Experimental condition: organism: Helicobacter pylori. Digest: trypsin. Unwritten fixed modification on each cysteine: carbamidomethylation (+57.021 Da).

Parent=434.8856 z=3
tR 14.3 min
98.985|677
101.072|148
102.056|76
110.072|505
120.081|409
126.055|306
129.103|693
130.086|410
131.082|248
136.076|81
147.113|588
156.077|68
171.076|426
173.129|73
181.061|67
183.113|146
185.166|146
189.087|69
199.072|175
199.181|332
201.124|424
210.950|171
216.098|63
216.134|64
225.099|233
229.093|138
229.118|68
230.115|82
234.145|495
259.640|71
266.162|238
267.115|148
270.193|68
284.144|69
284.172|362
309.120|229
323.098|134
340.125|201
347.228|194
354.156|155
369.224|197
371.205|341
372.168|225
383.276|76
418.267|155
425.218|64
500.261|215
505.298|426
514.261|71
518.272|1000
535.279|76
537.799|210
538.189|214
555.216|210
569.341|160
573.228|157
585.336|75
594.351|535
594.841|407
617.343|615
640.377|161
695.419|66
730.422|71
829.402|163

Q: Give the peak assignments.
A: 147.113 y1 +K; 284.172 y2 +H; 371.205 y3 +S; 518.272 y4 +F; 259.640 y4^2+; 617.343 y5 +V; 730.422 y6 +L; 573.228 b5; 129.103 y1-H2O; 130.086 y1-NH3; 266.162 y2-H2O; 500.261 y4-H2O; 535.279 y9-NH3^2+; 199.072 b2-H2O; 555.216 b5-H2O; 102.056 a1; 189.087 a2; 354.156 FSH-H2O internal; 372.168 FSH internal; 101.072 imm(Q); 110.072 imm(H); 120.081 imm(F)

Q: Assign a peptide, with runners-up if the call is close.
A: ESQNNLVFSHK
Confidence: 99%
Probably co-isolated: LLRPNTTSALSK [z=3] - 234.145 y2; 347.228 y3; 383.276 b3; 418.267 y4; 505.298 y5; 695.419 b6